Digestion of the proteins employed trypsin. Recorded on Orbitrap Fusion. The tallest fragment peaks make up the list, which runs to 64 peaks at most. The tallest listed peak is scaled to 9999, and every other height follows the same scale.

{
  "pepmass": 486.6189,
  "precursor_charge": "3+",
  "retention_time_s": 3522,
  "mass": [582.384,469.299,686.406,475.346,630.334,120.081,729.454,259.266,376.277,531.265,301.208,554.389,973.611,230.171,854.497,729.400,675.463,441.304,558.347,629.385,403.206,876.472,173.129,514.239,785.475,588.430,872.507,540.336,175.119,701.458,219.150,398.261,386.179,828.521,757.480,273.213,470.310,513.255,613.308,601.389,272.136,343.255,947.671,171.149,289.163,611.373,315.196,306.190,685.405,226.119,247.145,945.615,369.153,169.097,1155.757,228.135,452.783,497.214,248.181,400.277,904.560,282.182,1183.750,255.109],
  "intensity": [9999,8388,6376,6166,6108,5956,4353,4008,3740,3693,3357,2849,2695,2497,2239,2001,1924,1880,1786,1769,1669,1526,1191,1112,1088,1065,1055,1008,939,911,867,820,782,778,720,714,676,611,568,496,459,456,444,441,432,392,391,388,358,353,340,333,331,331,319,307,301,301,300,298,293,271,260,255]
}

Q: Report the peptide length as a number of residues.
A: Its length is 11 residues.

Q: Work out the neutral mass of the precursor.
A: 1456.835 Da [(m/z − 1.00728) × 3].

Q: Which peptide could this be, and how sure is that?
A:
1. (+229.16)-APAIFVVQNNR, probability 99%

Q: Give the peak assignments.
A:
imm(F)	120.081
internal-PA	169.097
y1	175.119
internal-FV-CO	219.150
internal-VQ	228.135
whole tag	230.171
internal-FV	247.145
y2-NH3	272.136
a1	273.213
internal-PAI	282.182
y2	289.163
b1	301.208
y3-NH3	386.179
b2	398.261
y3	403.206
a3	441.304
b3	469.299
y4-H2O	513.255
y4-NH3	514.239
y4	531.265
a4	554.389
b4	582.384
y5-NH3	613.308
y5	630.334
a5	701.458
y6	729.400
b5	729.454
b6	828.521
y7	876.472

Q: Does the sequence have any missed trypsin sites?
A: There are none.

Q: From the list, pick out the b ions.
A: b1, b2, b3, b4, b5 and b6.